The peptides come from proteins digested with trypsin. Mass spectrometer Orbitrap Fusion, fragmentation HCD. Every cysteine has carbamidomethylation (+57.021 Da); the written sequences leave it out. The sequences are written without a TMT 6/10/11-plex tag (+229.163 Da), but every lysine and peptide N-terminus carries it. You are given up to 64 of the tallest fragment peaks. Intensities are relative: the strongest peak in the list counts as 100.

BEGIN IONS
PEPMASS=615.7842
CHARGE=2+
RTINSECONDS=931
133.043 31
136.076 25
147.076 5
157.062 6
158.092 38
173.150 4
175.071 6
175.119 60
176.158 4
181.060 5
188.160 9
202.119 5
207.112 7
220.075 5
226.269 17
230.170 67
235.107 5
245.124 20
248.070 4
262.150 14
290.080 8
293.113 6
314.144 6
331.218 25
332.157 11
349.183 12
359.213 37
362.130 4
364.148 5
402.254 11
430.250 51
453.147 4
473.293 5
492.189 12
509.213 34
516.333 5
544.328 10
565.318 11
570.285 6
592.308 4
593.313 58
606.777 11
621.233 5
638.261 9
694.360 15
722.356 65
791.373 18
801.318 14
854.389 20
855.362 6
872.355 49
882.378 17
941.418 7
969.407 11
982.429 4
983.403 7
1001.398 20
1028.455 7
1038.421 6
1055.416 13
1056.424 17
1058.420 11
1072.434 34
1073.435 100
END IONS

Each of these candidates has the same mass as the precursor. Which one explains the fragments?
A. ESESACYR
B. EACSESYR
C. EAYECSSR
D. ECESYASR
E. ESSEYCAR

Select C (EAYECSSR). Match counts for b and y ions: 3 for A, 5 for B, 12 for C, 5 for D and 3 for E.

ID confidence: firm, 99%
Matched peaks: 230.170: whole tag | 722.356: b(4) | 175.119: y(1) | 593.313: b(3) | 430.250: b(2) | 872.355: y(7) | 158.092: y(1)-NH3 | 359.213: b(1) | 509.213: y(4) | 133.043: imm C(cam) | 331.218: a(1) | 136.076: imm Y | 245.124: y(2)-NH3 | 854.389: a(5) | 882.378: b(5) | 694.360: a(4) | 262.150: y(2) | 801.318: y(6) | 492.189: y(4)-NH3 | 349.183: y(3) | 565.318: a(3) | 332.157: y(3)-NH3 | 402.254: a(2) | 606.777: p-H2O 2+ | 638.261: y(5) | 290.080: int(EC) | 207.112: int(AY-CO) | 293.113: int(YE) | 175.071: int(SS) | 157.062: int(SS-H2O) | 621.233: y(5)-NH3 | 235.107: int(AY) | 147.076: int(SS-CO) | 220.075: int(CS-CO) | 364.148: int(AYE) | 248.070: int(CS) | 453.147: int(YEC)